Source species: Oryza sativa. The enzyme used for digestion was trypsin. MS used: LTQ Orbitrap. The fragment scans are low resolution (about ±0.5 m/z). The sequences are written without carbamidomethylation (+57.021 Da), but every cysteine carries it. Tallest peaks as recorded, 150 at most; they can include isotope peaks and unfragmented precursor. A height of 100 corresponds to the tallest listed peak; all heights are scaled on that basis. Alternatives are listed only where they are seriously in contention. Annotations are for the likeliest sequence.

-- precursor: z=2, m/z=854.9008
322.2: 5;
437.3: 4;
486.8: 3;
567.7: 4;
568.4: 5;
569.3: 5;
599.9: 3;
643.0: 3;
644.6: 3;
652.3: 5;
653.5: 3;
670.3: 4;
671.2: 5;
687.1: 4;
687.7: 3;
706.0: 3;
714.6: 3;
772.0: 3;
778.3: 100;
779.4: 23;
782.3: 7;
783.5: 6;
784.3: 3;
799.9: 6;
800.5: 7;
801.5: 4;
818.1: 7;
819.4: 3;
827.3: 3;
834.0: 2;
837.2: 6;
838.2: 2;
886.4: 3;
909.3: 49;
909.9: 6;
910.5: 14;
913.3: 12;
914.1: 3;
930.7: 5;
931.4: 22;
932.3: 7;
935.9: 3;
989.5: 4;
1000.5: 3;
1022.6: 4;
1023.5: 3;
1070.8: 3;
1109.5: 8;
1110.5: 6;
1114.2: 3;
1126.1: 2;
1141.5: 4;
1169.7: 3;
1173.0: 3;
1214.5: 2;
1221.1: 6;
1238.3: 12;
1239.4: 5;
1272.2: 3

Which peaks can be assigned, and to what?
322.2 y2 | 437.3 y3 | 568.4 y4 | 778.3 y6 | 779.4 y6 13C | 782.3 b7-H2O | 800.5 b7 | 801.5 b7 13C | 909.3 y7 | 913.3 b8-H2O | 914.1 b8-H2O 13C | 931.4 b8 | 932.3 b8 13C | 1000.5 a9 | 1022.6 y8 | 1023.5 y8 13C | 1109.5 y9 | 1110.5 y9 13C | 1141.5 b10 | 1238.3 y10 | 1239.4 y10 13C

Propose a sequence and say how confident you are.
IDEIESLMPIMDM[Oxidation]R, 95%

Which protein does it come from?
Splicing factor 3b, subunit 3, 130kDa (OSJNBa0026E05.6, Q6YXY3), residues 412 to 425 (not unique: other genes encoding it, 2).